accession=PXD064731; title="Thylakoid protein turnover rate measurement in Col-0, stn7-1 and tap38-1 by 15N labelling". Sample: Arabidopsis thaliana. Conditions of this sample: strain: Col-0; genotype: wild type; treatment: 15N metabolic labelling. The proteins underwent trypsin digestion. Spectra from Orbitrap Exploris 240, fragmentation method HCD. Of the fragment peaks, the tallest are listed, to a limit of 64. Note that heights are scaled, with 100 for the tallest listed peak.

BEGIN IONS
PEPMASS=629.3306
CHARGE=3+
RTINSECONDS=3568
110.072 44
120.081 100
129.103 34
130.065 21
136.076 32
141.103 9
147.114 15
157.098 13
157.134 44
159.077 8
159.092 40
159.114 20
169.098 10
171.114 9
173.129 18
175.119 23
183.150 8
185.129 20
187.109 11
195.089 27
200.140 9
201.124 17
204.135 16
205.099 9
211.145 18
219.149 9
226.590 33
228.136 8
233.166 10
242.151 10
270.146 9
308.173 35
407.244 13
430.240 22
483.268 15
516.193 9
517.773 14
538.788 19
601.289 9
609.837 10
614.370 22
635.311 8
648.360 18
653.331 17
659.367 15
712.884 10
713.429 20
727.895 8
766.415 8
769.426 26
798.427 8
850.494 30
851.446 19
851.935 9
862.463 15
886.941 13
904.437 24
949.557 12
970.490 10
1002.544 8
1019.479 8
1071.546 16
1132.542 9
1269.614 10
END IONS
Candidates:
* IAGVYLHIDPLSC(+57.02)GWGK, probability 99%
Cleavages seen: 9 of 16
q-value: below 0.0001
Observed mass: 1884.970 Da
Residues whose order the peaks leave open: V4-L6, P10-W15
Fragment matches:
110.072 → imm(H)
129.103 → y(1)-H2O
136.076 → imm(Y)
147.114 → y(1)
157.134 → a(2)
159.092 → imm(W)
185.129 → b(2)
187.109 → y(2)-NH3
204.135 → y(2)
228.136 → internal AGV
242.151 → b(3)
635.311 → y(11)++
886.941 → y(16)++
904.437 → y(8)
1019.479 → y(9)
1132.542 → y(10)
1269.614 → y(11)